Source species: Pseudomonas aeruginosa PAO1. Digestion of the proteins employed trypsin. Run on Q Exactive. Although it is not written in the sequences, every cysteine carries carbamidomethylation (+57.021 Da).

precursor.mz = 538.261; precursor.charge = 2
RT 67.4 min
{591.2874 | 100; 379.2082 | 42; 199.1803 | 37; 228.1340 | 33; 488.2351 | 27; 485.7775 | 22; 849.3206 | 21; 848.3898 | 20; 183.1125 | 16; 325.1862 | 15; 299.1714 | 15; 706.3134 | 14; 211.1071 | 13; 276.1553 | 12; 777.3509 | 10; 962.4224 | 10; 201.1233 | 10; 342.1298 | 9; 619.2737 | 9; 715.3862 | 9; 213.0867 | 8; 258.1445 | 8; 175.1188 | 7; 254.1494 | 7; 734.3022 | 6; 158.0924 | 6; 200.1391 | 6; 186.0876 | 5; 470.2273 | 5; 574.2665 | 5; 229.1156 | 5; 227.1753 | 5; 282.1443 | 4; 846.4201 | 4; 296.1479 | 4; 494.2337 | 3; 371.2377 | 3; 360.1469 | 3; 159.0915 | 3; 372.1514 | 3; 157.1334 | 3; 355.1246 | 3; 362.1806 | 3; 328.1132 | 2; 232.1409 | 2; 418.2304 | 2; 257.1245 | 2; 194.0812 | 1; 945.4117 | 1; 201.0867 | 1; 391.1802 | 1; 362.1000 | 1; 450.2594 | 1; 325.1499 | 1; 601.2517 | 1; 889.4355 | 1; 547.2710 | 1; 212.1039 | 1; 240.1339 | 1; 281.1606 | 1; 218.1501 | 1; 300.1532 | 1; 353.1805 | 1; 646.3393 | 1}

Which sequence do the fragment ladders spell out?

Converting the precursor at m/z 538.261 (2+) to neutral mass gives 1074.507 Da.

Beginning at water plus a proton (19.018), read the y ions from the C-terminus:
y1 175.1188: +156.1010 = R
y2 232.1409: +57.0221 = G
y3 379.2082: +147.0673 = F
y4 494.2337: +115.0255 = D
y5 591.2874: +97.0537 = P
y6 706.3134: +115.0260 = D
y7 777.3509: +71.0375 = A
y8 848.3898: +71.0389 = A
y9 962.4224: +114.0326 = N
Delta (MH+ - last y): 113.09 = L/I

b ladder as read from the N-terminus, with a proton (1.007) as the base:
b2 228.1340: +227.1267 = a gap that could be A + R, or L/I + N, or Q + V
b3 299.1714: +71.0374 = A

The matching peptide is LNAADPDFGR; 1074.509 Da is its calculated mass. The ladders do not distinguish L from I.

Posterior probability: 0.99
Annotated peaks:
mz,ion
175.1188,y1+
232.1409,y2+
379.2082,y3+
494.2337,y4+
591.2874,y5+
296.1479,y5++
706.3134,y6+
777.3509,y7+
848.3898,y8+
962.4224,y9+
228.1340,b2+
299.1714,b3+
158.0924,y1-NH3+
362.1806,y3-NH3+
574.2665,y5-NH3+
945.4117,y9-NH3+
211.1071,b2-NH3+
281.1606,b3-H2O+
282.1443,b3-NH3+
353.1805,b4-NH3+
200.1391,a2+
186.0876,int NA
213.0867,int DP
257.1245,int NAA
328.1132,int DPD
372.1514,int NAAD